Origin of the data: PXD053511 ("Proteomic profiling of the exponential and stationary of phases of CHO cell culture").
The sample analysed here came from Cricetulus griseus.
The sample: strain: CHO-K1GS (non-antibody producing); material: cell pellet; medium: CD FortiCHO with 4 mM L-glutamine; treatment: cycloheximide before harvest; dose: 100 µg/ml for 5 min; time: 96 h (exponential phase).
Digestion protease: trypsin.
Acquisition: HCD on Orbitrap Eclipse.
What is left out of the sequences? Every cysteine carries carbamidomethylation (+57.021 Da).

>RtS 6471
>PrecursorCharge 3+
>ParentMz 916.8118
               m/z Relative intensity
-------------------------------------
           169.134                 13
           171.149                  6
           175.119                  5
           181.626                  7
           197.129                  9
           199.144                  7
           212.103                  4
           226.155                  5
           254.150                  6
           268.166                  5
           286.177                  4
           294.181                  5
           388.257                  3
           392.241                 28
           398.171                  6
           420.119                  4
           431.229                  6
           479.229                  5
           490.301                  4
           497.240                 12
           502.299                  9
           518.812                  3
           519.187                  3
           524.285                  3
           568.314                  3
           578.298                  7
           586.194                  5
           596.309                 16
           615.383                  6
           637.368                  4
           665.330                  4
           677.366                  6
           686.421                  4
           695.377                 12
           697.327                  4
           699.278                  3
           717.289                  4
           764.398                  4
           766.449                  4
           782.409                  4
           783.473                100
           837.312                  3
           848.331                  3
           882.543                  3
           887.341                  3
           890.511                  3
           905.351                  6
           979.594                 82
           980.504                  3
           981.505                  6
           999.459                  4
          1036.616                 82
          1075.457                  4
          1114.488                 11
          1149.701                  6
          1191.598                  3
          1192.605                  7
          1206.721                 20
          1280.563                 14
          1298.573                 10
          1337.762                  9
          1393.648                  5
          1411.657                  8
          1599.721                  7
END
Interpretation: VVSYFVSGCDPSIMGIGPVPAINGALK [0.99]
PTMs: only the fixed ones; Calculated monoisotopic mass: 2747.4026 Da; Error: +4.0 ppm; Cleavages seen: 19 of 26; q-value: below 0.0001; Neutral mass: 2747.414 Da; Stretches of unproven order: Y4-F5, G8-C9, P11-S12, G24-K27
Annotated peaks:
169.13  int(PV-CO)
171.15  a2
197.13  int(PV)
199.14  b2
254.15  int(GPV)
268.17  b3-H2O
286.18  b3
294.18  int(PVP)
388.26  y4
392.24  y8^2
398.17  int(SYF)
420.12  int(SGCD)
431.23  b4-H2O
490.30  y10^2
497.24  int(VSYF)
502.30  y5
518.81  y11^2
524.29  int(PAINGA)
568.31  a5
578.30  b5-H2O
596.31  b5
615.38  y6
677.37  b6-H2O
686.42  y7
695.38  b6
764.40  b7-H2O
766.45  y8-NH3
782.41  b7
783.47  y8
882.54  y9
979.59  y10
999.46  b9
1036.62  y11
1114.49  b10
1149.70  y12
1206.72  y13
1280.56  b12-H2O
1298.57  b12
1337.76  y14
1393.65  b13-H2O
1411.66  b13
1599.72  b15